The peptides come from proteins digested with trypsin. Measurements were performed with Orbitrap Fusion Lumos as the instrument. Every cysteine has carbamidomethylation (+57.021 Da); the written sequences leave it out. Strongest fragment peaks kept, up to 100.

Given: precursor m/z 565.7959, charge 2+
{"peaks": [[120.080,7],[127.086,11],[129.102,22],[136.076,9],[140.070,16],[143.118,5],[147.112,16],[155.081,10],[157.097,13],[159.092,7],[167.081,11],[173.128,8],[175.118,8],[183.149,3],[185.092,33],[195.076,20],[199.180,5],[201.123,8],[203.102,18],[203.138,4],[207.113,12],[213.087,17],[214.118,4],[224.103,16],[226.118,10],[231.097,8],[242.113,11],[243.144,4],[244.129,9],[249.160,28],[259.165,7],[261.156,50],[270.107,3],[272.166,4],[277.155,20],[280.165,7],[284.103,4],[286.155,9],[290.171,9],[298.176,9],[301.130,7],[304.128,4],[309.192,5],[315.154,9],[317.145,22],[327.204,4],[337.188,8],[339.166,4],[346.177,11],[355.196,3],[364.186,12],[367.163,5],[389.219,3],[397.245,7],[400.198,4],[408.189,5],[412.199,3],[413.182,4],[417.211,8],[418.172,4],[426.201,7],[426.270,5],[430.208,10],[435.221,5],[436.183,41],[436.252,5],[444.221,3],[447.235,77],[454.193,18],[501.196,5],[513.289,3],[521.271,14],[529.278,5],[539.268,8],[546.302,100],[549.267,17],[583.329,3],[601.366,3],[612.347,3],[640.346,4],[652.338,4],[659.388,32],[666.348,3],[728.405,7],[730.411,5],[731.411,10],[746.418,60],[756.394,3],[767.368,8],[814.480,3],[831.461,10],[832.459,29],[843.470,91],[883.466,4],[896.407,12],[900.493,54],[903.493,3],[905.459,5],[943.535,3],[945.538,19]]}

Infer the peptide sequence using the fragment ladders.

Given a precursor m/z of 565.7959 and a charge of 2+, the neutral mass equals 1129.577 Da.

Starting from water plus a proton (19.018), the y series reads from the C-terminus:
y1 147.112: +128.094 = K
y2 261.156: +114.044 = N
y3 447.235: +186.079 = W
y4 546.302: +99.067 = V
y5 659.388: +113.086 = L/I
y6 746.418: +87.030 = S
y7 843.470: +97.052 = P
y8 900.493: +57.023 = G
The whole peptide (MH+) lies 230.09 above the last y ion, matching maybe E + T, or M + V; order not shown

Reading, N- to C-terminus: <gap 230.09>GPSLVWNK (unresolved stretches are given as masses). Any L could be I.

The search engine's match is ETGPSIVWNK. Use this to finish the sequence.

230.09: ET, 230.090 by calculation
Its calculated mass is 1129.577 Da, and the precursor gives 1129.577.

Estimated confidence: confident
Ions assigned:
| m/z | ion |
|---|---|
| 147.112 | y1 |
| 261.156 | y2 |
| 447.235 | y3 |
| 546.302 | y4 |
| 659.388 | y5 |
| 746.418 | y6 |
| 843.470 | y7 |
| 900.493 | y8 |
| 231.097 | b2 |
| 129.102 | y1-H2O |
| 243.144 | y2-H2O |
| 244.129 | y2-NH3 |
| 430.208 | y3-NH3 |
| 529.278 | y4-NH3 |
| 728.405 | y6-H2O |
| 883.466 | y8-NH3 |
| 213.087 | b2-H2O |
| 270.107 | b3-H2O |
| 367.163 | b4-H2O |
| 454.193 | b5-H2O |
| 666.348 | b7-H2O |
| 203.102 | a2 |
| 127.086 | internal GP-CO |
| 155.081 | internal GP |
| 173.128 | internal SI-CO |
| 201.123 | internal SI |
| 224.103 | internal GPS-H2O |
| 242.113 | internal GPS |
| 286.155 | internal VW |
| 301.130 | internal WN |
| 355.196 | internal GPSI |
| 397.245 | internal PSIV |
| 400.198 | internal VWN |
| 159.092 | W immonium |
Likely interfering peptide: SPLTEEVVVR, 2+, precursor 564.82. Ions: y1 175.118, b2 185.092, b3 298.176, y5 601.366, y6 730.411, y7 831.461